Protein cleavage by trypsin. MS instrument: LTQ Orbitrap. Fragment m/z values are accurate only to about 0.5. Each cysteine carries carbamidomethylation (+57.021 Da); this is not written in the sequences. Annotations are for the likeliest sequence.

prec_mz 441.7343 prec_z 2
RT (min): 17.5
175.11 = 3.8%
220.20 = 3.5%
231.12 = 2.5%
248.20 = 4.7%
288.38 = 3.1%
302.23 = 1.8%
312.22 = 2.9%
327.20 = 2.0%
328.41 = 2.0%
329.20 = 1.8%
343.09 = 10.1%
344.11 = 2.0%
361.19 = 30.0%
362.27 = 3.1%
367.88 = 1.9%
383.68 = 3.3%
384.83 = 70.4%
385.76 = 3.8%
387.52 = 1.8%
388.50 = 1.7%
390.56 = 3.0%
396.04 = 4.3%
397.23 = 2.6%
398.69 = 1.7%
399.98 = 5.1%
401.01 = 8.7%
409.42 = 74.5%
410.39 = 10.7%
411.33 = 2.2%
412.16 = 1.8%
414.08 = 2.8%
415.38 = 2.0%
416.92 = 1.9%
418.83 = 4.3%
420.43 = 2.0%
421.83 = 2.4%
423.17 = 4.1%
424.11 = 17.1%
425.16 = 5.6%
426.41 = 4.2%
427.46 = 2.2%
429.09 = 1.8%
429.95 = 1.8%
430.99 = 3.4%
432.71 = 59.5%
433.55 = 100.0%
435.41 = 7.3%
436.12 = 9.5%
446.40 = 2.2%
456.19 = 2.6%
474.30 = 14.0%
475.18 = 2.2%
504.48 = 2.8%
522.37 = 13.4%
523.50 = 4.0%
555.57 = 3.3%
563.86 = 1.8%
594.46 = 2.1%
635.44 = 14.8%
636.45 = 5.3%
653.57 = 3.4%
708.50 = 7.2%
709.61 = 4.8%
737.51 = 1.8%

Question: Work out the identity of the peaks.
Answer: 175.11 is y1, 312.22 is y2, 409.42 is y3, 522.37 is y4, 635.44 is y5, 248.20 is b2, 361.19 is b3, 474.30 is b4, 708.50 is b6, 343.09 is b3-18, 456.19 is b4-18, 220.20 is a2, 432.71 is precursor-18^2, 362.27 is b3+i, 410.39 is y3+i, 475.18 is b4+i, 523.50 is y4+i, 636.45 is y5+i

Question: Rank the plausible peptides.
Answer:
#1 CSLLPHR (confidence 0.98)

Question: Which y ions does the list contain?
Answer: y1, y2, y3, y4 and y5.

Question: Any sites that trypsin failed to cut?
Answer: No missed sites.

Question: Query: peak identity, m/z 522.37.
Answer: m/z 522.37 = y4; the last 4 residues (LPHR), charge 1+.

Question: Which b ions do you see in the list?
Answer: b2, b3, b4 and b6.